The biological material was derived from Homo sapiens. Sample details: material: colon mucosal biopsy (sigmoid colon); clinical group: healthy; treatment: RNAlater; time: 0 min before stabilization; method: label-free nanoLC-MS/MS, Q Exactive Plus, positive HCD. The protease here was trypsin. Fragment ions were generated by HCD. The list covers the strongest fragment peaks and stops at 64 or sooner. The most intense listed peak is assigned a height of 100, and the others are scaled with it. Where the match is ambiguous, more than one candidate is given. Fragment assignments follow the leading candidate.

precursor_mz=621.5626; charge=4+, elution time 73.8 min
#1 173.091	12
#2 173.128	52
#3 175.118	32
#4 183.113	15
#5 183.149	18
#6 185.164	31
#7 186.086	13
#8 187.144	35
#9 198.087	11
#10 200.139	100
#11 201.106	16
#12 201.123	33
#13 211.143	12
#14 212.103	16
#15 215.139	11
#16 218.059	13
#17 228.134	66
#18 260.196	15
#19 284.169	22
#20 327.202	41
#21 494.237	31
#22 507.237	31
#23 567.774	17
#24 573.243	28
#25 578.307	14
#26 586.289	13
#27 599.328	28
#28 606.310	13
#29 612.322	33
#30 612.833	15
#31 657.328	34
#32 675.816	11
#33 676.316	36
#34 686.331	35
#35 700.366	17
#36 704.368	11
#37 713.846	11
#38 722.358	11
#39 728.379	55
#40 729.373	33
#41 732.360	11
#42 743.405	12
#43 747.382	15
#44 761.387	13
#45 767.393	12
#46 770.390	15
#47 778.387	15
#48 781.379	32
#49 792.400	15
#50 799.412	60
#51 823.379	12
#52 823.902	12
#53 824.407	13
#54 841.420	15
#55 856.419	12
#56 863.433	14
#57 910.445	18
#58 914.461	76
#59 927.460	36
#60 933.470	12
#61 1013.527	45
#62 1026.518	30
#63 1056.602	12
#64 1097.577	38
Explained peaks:
mz,ion
284.169,y2
573.243,y4
686.331,y5
1097.577,y9
173.091,b2
586.289,b5
657.328,b6
728.379,b7
799.412,b8
927.460,b9
778.387,b15^2+
910.445,b9-NH3
1026.518,b19-H2O^2+
Likeliest peptide: TALHYAAAQGC(cam)LQAVQILC(cam)EHK at M+1 0.90
Theoretical neutral mass: 2481.2257 Da | Intensity explained: 25% | Bond coverage: 11 of 21